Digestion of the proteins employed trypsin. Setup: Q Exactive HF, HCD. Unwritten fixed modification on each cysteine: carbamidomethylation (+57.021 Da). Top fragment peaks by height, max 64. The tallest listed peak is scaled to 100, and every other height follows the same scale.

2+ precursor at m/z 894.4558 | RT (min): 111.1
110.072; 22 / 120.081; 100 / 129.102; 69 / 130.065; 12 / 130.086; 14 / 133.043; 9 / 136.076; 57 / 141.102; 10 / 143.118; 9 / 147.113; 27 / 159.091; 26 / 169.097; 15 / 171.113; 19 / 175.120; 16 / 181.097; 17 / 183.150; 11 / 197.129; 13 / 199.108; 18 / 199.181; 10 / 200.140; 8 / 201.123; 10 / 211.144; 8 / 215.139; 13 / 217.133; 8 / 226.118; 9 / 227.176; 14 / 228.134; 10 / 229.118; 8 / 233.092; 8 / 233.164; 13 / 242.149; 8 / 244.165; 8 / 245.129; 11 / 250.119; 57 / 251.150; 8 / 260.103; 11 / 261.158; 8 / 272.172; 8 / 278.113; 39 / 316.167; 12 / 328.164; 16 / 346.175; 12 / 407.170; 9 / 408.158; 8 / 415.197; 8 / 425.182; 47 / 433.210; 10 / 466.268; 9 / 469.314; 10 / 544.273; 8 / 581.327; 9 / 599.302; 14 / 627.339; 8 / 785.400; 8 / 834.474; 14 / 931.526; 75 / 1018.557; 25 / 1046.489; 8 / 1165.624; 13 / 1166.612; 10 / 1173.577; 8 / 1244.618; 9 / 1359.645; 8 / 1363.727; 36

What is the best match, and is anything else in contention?
NYFPTFSPPGVLYSAK
P(correct): 99%

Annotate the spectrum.
147.113 [y_1] | 581.327 [y_5] | 834.474 [y_8] | 931.526 [y_9] | 466.268 [y_9^2+] | 1018.557 [y_10] | 1165.624 [y_11] | 1363.727 [y_13] | 278.113 [b_2] | 425.182 [b_3] | 129.102 [y_1-H2O] | 130.086 [y_1-NH3] | 200.140 [y_2-H2O] | 201.123 [y_2-NH3] | 260.103 [b_2-H2O] | 407.170 [b_3-H2O] | 408.158 [b_3-NH3] | 250.119 [a_2] | 171.113 [int PT-CO] | 181.097 [int PT-H2O] | 199.108 [int PT] | 217.133 [int FP-CO] | 245.129 [int FP] | 328.164 [int FPT-H2O] | 346.175 [int FPT] | 433.210 [int PTFS] | 120.081 [F immonium] | 136.076 [Y immonium]